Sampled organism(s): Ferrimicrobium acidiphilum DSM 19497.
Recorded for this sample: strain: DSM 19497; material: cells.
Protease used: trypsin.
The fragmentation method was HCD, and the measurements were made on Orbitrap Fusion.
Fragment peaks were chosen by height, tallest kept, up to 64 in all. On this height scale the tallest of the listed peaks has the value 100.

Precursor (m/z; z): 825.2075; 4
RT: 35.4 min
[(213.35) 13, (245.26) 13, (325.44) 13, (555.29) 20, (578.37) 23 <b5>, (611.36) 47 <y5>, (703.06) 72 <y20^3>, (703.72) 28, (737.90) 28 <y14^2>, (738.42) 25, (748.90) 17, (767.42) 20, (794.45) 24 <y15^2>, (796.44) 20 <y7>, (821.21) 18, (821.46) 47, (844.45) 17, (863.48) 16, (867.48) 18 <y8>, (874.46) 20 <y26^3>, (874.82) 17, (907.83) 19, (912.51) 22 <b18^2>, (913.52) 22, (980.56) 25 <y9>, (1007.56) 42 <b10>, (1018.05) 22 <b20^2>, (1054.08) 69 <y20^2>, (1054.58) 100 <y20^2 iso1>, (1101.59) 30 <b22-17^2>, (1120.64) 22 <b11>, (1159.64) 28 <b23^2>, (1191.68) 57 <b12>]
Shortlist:
1. LLTHLVDSAGLAPGVEHLPNPSVIAANPPNRK (90%)
Modifications: none; Molecular formula: C147H241N43O43; Precursor mass error: +0.5 ppm; Source protein: NAD-specific glutamate dehydrogenase (gdhB, A0A0D8FYP6); Residues: 1212-1243; Taxon: Ferrimicrobium acidiphilum; Residues whose order the peaks leave open: L1-L5, D7-G10, P13-H17, P19-N20, P21-V23, A26-N27, P28-K32